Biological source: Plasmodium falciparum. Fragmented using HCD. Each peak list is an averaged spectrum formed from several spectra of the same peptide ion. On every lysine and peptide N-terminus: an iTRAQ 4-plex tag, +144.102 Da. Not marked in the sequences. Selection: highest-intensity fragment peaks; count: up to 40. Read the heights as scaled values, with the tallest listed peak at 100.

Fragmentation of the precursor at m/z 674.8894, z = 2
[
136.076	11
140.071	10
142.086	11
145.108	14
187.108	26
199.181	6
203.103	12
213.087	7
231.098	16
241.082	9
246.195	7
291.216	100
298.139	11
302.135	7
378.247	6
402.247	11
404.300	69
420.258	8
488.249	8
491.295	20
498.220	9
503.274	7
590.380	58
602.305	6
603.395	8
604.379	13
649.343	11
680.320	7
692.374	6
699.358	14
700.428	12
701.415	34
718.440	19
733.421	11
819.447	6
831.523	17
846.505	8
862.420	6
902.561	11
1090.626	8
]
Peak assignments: 291.216 y1 | 420.258 y2 | 491.295 y3 | 604.379 y4 | 733.421 y5 | 846.505 y6 | 1090.626 y8 | 503.274 b3 | 402.247 y2-H2O | 145.108 tag ion
Leading candidate: NPFLEIAEK, near certain
Theoretical neutral mass: 1347.7642 Da
Cleavages seen: 7 of 8